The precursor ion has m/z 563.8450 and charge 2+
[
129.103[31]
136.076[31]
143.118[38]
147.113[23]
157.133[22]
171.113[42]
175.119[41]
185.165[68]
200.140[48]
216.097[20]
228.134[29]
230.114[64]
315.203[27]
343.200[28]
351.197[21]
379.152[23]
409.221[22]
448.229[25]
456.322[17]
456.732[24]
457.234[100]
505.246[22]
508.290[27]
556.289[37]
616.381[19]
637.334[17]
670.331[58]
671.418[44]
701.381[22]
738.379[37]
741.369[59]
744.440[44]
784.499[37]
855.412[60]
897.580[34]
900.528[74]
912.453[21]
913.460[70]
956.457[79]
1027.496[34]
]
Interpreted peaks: 147.113: y1 +K | 456.322: y4 +PIV | 671.418: y7 +GGT | 784.499: y8 +I | 897.580: y9 +L | 230.114: b2 +TQ | 343.200: b3 +L | 129.103: y1-H2O | 315.203: a3
Matches:
  TQLIGGTPIVK (confidence 99%)
PTMs: none
Elemental formula: C51H91N13O15
Precursor mass error: -0.3 ppm
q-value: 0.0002
Specificity: one end was not made by the enzyme
Residues whose order the peaks leave open: T1-Q2, G5-T7, P8-V10

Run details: Biological source: Moorella thermoacetica ATCC 39073. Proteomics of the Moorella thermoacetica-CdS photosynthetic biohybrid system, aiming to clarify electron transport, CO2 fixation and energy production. Conditions of this sample: strain: ATCC 39073. The proteins were cleaved with trypsin. The measurements used Orbitrap Fusion Lumos as the mass spectrometer and HCD for fragmentation.